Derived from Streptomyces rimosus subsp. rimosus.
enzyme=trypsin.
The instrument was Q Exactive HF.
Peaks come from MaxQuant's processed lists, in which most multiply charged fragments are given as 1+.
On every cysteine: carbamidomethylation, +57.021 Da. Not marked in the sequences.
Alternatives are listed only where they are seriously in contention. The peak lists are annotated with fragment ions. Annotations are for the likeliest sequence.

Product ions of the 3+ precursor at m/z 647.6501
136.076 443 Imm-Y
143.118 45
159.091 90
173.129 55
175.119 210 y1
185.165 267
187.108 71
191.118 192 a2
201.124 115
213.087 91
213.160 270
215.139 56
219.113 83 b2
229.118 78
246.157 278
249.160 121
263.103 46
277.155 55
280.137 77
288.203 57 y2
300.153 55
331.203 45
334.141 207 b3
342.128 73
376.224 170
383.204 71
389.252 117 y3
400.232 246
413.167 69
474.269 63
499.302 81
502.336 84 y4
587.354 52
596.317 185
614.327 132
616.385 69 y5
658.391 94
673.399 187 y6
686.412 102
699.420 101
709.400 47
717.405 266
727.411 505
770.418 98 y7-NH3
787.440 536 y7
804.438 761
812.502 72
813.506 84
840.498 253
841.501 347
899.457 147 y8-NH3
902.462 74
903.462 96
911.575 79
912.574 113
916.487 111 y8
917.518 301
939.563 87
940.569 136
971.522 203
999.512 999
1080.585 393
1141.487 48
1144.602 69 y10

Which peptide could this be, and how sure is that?
AFDVNSYDLENGNLTIR [99%]

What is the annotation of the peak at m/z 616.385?
Assignment for m/z 616.385: y5, i.e. the last 5 residues (NLTIR), charge 1+.